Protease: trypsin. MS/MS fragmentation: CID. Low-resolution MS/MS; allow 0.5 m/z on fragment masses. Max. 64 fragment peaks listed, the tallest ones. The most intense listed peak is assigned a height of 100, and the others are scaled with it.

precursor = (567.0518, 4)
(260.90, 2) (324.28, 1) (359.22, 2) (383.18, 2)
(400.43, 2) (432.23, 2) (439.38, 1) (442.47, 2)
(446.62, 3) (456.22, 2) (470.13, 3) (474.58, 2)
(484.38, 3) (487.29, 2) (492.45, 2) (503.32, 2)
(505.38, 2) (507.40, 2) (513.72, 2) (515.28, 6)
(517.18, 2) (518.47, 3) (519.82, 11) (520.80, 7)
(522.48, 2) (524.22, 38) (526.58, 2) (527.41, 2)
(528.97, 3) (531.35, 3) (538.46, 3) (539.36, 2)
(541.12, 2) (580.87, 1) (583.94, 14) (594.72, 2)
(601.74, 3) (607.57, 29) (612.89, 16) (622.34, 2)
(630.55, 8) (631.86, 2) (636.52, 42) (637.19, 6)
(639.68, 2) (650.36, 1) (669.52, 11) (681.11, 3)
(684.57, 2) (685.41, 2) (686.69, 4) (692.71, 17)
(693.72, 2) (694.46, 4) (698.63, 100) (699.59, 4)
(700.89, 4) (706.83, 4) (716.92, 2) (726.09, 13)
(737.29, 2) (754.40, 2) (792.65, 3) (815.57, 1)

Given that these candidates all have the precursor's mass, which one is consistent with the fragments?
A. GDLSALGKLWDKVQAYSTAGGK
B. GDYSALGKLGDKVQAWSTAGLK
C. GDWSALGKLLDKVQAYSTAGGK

The answer is GDWSALGKLLDKVQAYSTAGGK, option C.

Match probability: 99%
Fragment annotation: b5 517.18, y17+++ 583.94, y18+++ 607.57, y12++ 612.89, y19+++ 636.52, y13++ 669.52, b13++ or y20-H2O+++ 692.71, y20+++ 698.63, y14++ 726.09